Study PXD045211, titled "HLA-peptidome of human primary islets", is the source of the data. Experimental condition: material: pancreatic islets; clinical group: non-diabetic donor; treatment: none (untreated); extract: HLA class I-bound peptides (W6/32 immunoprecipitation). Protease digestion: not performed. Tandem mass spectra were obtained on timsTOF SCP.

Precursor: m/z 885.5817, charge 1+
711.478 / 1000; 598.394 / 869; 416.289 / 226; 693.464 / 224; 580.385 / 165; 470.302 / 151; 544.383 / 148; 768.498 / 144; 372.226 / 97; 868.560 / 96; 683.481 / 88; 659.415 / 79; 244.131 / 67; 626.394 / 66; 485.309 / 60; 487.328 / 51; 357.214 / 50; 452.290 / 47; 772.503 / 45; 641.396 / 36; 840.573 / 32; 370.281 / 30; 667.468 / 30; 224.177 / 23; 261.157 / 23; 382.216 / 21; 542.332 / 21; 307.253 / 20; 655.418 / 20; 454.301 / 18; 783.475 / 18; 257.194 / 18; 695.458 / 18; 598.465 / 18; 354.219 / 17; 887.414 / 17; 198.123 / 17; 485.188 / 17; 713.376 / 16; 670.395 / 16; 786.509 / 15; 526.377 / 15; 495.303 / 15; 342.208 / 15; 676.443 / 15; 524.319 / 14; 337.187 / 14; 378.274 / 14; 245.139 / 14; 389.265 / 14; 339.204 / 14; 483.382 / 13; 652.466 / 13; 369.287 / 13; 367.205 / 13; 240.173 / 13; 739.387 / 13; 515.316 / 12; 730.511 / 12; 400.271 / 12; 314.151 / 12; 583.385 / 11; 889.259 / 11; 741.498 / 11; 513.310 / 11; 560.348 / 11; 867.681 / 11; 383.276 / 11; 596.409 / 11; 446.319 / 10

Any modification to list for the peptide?
No reportable modification.

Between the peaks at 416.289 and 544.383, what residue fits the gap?
Here the gap is 128.094, a match for lysine (K) with its residue mass of 128.095.

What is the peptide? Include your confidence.
LLDKKIGV (prob. 0.95)

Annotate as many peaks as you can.
y4 416.289; y5 544.383; y6 659.415; y7 772.503; b3 342.208; b4 470.302; b5 598.394; b6 711.478; b7 768.498; y6-H2O 641.396; b4-H2O 452.290; b5-H2O 580.385; b6-H2O 693.464; a6 683.481; precursor-NH3 868.560; internal-DK 244.131; internal-KK 257.194; internal-LDK 357.214; internal-KKI 370.281; internal-DKK 372.226; internal-LDKK 485.309; internal-DK isotope 245.139

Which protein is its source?
T-complex protein 1 subunit beta (CCT2, P78371), residues 219 to 226.

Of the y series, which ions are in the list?
y4, y5, y6 and y7.